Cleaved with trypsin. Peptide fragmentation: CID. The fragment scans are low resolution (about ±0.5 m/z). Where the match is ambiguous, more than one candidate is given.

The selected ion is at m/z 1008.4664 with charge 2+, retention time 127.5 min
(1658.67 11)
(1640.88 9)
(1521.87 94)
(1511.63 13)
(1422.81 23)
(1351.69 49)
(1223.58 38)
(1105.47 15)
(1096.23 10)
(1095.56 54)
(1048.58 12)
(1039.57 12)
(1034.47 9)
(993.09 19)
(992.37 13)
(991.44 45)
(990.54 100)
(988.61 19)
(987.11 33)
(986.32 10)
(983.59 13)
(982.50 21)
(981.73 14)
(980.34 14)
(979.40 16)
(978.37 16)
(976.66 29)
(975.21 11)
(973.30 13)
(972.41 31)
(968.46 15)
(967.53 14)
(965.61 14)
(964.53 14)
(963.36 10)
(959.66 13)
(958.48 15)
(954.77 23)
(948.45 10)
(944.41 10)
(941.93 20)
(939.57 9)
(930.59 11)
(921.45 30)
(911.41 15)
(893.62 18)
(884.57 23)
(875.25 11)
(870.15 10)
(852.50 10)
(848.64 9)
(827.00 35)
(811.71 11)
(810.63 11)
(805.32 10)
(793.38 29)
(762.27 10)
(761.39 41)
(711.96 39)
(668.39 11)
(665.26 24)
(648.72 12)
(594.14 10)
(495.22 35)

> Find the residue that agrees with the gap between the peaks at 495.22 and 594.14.
A residue mass of 99.07, that of valine (V), matches the observed gap of 98.92.

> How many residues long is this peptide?
15 residues.

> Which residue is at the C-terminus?
Aspartate, symbol D.

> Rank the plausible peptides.
- [TMT6plex]-QFYDQALQQAVMDDD (very high)

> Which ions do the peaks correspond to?
1521.87 b11+, 1095.56 b7+, 1351.69 b9+, 1223.58 b8+, 495.22 y4+, 921.45 y8+, 793.38 y7+, 665.26 y6+, 1422.81 b10+, 982.50 b6+, 911.41 b5+, 1105.47 y10+, 964.53 b6-H2O+, 1511.63 y13+, 983.59 b6+ M+1, 668.39 b3+, 1658.67 y14+, 594.14 y5+, 1034.47 y9+

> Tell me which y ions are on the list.
y4, y5, y6, y7, y8, y9, y10, y13 and y14.

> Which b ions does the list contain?
b3, b5, b6, b7, b8, b9, b10 and b11.

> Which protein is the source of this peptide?
CD81 antigen (Cd81, P35762), residues 125 to 139.

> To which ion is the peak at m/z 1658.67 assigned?
Ion: y14+. m/z: 1658.67. Corresponds to the last 14 residues (FYDQALQQAVMDDD), charge 1+.